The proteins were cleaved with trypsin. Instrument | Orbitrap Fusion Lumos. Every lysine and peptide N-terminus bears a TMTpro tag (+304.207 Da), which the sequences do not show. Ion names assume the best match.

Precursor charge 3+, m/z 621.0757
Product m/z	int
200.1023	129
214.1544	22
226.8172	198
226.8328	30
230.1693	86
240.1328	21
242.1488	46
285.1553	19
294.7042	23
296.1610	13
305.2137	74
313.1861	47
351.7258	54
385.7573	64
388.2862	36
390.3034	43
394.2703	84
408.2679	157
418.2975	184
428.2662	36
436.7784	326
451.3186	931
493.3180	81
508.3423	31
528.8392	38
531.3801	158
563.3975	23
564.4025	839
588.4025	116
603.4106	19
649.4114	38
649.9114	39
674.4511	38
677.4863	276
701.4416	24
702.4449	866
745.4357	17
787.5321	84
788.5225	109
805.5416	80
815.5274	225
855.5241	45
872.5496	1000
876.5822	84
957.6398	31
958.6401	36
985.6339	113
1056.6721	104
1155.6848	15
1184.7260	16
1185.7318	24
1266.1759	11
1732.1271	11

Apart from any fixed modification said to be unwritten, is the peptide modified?
None.

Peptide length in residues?
12 amino acid residues.

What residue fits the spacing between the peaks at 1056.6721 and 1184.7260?
The residue mass of glutamine (Q) is 128.0586, which matches the gap of 128.0539.

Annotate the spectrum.
200.10 [internal AQ], 214.15 [internal QL-CO], 242.15 [internal QL], 285.16 [internal LGN], 305.21 [intact tag], 313.19 [internal IAQ], 390.30 [a1], 418.30 [b1], 451.32 [y1], 531.38 [b2], 564.40 [y2], 588.40 [b3], 674.45 [a4], 677.49 [y3], 702.44 [b4], 787.53 [y4-H2O], 788.52 [y4-NH3], 805.54 [y4], 815.53 [b5], 855.52 [b6-NH3], 872.55 [b6], 876.58 [y5], 957.64 [a7], 958.64 [a7 isotope], 985.63 [b7], 1056.67 [b8], 1184.73 [b9]

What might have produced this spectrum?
{"LLGNIGIAQLIK": "90%", "LIGNIGIAQLIK": "5%"}

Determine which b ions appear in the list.
b1, b2, b3, b4, b5, b6, b7, b8 and b9.

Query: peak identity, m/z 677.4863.
It is y3 at m/z 677.4863: the last 3 residues (LIK), charge 1+.

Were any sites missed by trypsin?
Missed cleavages: none.

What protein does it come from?
Isopentenyl-diphosphate delta-isomerase (fni, Q6MMK2), residues 129 to 140.